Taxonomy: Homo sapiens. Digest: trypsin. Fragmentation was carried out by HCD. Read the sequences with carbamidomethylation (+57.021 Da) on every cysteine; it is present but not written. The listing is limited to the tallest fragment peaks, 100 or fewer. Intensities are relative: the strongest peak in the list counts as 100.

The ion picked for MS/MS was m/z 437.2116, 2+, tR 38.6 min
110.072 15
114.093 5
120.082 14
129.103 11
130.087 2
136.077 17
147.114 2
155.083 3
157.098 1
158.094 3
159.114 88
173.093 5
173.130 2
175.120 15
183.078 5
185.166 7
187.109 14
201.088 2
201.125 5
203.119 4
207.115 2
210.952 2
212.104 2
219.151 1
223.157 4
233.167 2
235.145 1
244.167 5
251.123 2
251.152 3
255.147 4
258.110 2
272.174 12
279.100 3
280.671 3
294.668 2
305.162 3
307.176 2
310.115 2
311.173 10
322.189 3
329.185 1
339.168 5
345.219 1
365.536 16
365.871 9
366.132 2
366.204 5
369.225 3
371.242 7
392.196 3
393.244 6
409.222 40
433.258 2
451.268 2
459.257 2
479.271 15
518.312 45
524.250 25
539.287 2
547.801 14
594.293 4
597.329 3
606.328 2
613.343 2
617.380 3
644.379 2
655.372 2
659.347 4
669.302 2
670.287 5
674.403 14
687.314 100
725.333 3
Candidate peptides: {"SVYDSFR": "very high"}
Mods: none
Chemical formula: C39H56N10O13
Matched intensity: 52%
Cleavages seen: 5 of 6
Protein: Macoilin (MACO1, Q8N5G2)
Species: Homo sapiens
Precursor neutral mass: 872.409 Da
Peaks accounted for: 120.082 (imm. F), 136.077 (imm. Y), 158.094 (y1-NH3), 159.114 (a2), 175.120 (y1), 187.109 (b2), 279.100 (int YD), 305.162 (y2-NH3), 322.189 (y2), 366.132 (int YDS), 392.196 (y3-NH3), 409.222 (y3), 524.250 (y4), 669.302 (y5-H2O), 670.287 (y5-NH3), 687.314 (y5)